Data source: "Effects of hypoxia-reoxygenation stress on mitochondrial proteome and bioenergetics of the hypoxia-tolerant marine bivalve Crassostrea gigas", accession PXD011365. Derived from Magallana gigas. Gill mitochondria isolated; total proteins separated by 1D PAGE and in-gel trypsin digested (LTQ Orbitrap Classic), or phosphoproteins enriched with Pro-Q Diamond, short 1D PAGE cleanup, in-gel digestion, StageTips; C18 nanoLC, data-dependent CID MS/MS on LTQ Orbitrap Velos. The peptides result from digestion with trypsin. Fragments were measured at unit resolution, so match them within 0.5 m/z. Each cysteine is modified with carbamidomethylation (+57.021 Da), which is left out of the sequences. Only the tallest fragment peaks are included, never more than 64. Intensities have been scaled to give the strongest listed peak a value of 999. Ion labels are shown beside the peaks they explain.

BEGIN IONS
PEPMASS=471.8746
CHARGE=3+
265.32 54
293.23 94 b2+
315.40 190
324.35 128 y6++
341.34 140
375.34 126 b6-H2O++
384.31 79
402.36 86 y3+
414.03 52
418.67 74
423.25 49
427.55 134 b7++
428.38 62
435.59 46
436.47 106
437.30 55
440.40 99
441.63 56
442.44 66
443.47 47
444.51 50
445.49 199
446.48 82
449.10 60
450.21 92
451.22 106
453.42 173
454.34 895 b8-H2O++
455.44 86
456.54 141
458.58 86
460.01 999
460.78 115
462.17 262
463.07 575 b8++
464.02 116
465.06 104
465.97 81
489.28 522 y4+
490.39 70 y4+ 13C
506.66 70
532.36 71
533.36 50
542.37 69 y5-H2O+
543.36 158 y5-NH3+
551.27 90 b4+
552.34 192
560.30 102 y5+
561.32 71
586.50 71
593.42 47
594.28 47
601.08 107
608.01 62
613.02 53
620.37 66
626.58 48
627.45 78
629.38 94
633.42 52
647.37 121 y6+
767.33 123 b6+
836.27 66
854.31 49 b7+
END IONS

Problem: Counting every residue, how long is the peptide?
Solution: Residues: 12.

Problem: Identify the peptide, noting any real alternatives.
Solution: {"YEEESESASNLR": 0.99}

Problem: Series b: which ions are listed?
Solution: b2, b4, b6, b7 and b8.

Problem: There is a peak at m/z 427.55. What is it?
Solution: m/z 427.55 is b7++: the first 7 residues (YEEESES), charge 2+.